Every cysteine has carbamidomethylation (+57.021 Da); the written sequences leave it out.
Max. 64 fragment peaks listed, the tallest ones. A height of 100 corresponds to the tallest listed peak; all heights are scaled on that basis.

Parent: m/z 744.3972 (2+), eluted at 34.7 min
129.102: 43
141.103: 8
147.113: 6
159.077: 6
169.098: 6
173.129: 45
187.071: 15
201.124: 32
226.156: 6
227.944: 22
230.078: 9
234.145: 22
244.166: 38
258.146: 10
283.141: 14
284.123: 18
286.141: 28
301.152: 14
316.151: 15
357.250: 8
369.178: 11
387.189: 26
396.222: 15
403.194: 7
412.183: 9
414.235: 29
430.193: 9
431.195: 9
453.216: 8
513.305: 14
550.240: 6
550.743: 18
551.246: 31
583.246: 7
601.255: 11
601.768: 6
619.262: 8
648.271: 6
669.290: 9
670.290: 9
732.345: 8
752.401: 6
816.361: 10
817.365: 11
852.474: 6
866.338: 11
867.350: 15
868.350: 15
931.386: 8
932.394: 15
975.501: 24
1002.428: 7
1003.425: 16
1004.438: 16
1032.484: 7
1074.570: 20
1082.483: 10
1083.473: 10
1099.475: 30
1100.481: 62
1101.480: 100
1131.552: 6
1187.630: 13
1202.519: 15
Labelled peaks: y1-H2O = 129.10, y1 = 147.11, y2-H2O = 226.16, y2 = 244.17, b3-H2O = 283.14, b3-NH3 = 284.12, b3 = 301.15, int. VSE = 316.15, y3 = 357.25, b4-H2O = 396.22, b4 = 414.24, b5 = 513.31, y9 = 975.50, b10 = 1032.48, y10 = 1074.57, b11 = 1131.55
Suggested sequence: DGKLVSETSDVLPK
Probability correct: 0.90
Competing matches: none found
Mods: none
Elemental formula: C64H110N16O24
Error: -5.4 ppm
Share of listed intensity explained: 26%
Bonds covered: 7 of 13
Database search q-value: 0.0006
From protein: Keratin, type II cytoskeletal 8 (Krt8, G5BJ39)
Measured neutral mass: 1486.780 Da

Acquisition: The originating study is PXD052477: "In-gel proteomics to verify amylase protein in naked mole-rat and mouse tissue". Species listed for the study: Mus musculus and Heterocephalus glaber. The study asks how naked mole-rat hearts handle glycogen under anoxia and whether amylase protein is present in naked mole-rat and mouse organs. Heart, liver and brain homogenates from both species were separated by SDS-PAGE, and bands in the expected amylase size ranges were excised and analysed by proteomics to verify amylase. Conditions of this sample: extract: in-gel tryptic digest. Proteolysis: trypsin. Recorded with HCD fragmentation (instrument: Orbitrap Exploris 480).